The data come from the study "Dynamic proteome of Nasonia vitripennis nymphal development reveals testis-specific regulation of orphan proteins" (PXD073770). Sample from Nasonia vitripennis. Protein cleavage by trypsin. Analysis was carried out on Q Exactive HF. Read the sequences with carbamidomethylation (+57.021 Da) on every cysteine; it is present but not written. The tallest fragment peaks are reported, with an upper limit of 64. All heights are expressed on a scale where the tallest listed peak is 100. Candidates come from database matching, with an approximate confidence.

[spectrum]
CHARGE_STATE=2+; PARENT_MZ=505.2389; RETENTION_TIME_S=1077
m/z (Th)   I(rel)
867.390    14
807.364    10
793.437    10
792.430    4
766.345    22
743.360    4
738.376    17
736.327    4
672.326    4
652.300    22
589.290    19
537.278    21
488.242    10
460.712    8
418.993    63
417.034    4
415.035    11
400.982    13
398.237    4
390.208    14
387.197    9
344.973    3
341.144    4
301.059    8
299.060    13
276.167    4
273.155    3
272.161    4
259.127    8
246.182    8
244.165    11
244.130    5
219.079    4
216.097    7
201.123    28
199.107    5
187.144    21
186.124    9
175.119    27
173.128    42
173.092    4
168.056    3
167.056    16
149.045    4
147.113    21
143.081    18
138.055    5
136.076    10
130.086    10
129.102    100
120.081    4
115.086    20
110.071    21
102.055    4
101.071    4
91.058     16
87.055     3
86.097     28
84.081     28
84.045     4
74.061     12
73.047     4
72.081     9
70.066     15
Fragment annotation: imm(T) at 74.061, imm(N) at 87.055, a2 at 115.086, imm(F) at 120.081, b2 at 143.081, y1 at 175.119, b3 at 244.130, y2 at 276.167, b4-NH3 at 341.144, y3 at 390.208, y8-H2O++ at 460.712, y4 at 537.278, y5 at 652.300, y6 at 766.345, y7 at 867.390
Proposed peptide: AATNDFNTR
Confidence: 99%
Next best: none
Formula: C41H64N14O16
Calculated monoisotopic mass: 1008.4625 Da
Precursor error: +0.8 ppm
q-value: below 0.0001
Source protein: Galactokinase (A0A7M7Q5Z6)
Protein positions: 252-260
Organism: Nasonia vitripennis
Residues whose order the peaks leave open: none